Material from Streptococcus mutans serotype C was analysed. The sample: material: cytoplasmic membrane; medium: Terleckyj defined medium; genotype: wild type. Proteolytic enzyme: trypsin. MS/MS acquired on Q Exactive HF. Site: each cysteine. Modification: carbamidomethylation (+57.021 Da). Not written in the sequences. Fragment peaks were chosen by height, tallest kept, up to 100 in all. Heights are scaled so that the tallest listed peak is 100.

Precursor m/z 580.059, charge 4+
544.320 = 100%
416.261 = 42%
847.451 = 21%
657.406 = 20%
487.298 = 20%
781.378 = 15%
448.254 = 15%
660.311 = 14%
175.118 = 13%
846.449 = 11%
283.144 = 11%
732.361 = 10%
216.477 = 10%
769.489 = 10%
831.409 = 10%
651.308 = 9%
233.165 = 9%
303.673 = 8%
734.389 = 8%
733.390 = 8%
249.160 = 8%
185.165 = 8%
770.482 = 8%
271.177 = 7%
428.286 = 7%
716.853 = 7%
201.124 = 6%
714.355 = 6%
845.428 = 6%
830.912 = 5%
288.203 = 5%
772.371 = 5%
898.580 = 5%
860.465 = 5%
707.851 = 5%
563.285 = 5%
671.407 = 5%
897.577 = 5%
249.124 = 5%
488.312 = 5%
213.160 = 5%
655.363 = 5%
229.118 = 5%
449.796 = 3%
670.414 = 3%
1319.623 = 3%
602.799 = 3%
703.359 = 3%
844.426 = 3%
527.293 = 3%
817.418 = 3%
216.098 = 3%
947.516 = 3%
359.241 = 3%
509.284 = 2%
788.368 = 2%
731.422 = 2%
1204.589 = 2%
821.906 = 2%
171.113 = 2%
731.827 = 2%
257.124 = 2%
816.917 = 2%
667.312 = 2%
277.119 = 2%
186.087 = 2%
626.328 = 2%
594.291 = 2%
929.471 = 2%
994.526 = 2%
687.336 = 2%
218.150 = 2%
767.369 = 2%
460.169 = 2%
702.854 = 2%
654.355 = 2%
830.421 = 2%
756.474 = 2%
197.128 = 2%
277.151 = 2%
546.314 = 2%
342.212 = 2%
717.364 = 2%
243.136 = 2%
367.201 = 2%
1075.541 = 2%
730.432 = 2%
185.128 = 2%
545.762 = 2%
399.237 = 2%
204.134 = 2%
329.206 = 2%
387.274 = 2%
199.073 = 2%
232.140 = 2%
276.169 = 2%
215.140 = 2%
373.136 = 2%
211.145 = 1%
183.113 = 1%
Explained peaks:
y1+ +R: 175.118
y2+ +L: 288.203
y3+ +A: 359.241
y4+ +G: 416.261
y5+ +A: 487.298
y6+ +G: 544.320
y7+ +L: 657.406
y7++: 329.206
y8+ +V: 756.474
b2+ +EF: 277.119
b4+ +LR: 546.314
b6+ +GE: 732.361
b7+ +K: 860.465
b9+ +SQ: 1075.541
b10+ +E: 1204.589
b10++: 602.799
b11+ +D: 1319.623
b11++: 660.311
b12++ +I: 716.853
b13++ +E: 781.378
b14++ +V: 830.912
y2-NH3+: 271.177
y3-NH3+: 342.212
y4-NH3+: 399.237
y6-NH3+: 527.293
b6-H2O+: 714.355
b8-H2O+: 929.471
b10-NH3++: 594.291
b11-H2O++: 651.308
b12-H2O++: 707.851
b13-H2O++: 772.371
b14-H2O++: 821.906
a2+: 249.124
internal-LG: 171.113
internal-AL: 185.128
internal-VL-CO: 185.165
internal-GAG: 186.087
internal-DI-CO: 201.124
internal-VL: 213.160
internal-IE-CO: 215.140
internal-SQ: 216.098
internal-DI: 229.118
internal-IE: 243.136
internal-GAGA: 257.124
internal-QED: 373.136
internal-SQED: 460.169
b14++ M+1: 831.409
Peptide: EFLRGEKSQEDIEVLGAGALR, very high
Elemental formula: C100H165N29O34
Theoretical neutral mass: 2316.2074 Da
Matched intensity: 61%
Cleavages seen: 16 of 20
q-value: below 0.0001
From protein: Probable nitronate monooxygenase (fabK, A0AAX1K2D7)
Stretches of unproven order: E1-F2, L3-R4, G5-E6, S8-Q9